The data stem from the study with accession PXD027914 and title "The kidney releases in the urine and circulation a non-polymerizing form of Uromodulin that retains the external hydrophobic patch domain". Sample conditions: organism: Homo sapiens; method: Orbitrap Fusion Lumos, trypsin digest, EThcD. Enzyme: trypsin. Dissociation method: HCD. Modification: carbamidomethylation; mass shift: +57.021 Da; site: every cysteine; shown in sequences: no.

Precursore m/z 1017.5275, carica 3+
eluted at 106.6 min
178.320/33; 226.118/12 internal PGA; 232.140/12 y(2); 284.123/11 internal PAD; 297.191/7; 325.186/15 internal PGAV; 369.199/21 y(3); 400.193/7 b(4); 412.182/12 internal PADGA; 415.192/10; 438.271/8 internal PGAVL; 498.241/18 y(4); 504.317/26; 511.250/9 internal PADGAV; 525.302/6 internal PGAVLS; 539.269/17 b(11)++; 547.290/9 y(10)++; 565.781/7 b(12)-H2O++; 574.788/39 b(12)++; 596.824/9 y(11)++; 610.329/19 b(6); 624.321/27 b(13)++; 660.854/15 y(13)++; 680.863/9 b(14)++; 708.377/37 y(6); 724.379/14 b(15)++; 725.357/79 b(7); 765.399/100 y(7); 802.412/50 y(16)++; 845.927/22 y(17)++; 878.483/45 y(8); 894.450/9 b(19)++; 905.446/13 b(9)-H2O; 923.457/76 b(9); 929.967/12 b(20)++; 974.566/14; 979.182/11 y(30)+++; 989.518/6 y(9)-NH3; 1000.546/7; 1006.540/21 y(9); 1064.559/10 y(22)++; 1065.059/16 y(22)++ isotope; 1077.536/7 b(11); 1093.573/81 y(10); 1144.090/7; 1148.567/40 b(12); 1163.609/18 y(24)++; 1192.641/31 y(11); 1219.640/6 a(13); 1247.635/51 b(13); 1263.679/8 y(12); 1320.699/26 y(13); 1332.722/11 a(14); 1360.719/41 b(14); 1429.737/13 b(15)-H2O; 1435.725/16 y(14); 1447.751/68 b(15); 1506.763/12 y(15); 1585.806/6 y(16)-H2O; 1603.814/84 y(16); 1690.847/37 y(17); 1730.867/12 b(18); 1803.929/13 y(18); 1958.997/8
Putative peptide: DGARPLDPTPGAVLSPADGAVSQLGPIEHGR
Match probability: 0.99
Modified residues: none
Elemental formula: C131H212N40O44
Calculated monoisotopic mass: 3049.5581 Da
Error: +0.8 ppm
Matched intensity: 93%
Backbone bonds with an ion: 23 of 30
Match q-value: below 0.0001
Residues whose order the peaks leave open: G2-R4, P5-L6, P8-T9, P10-G11, P26-I27, G30-R31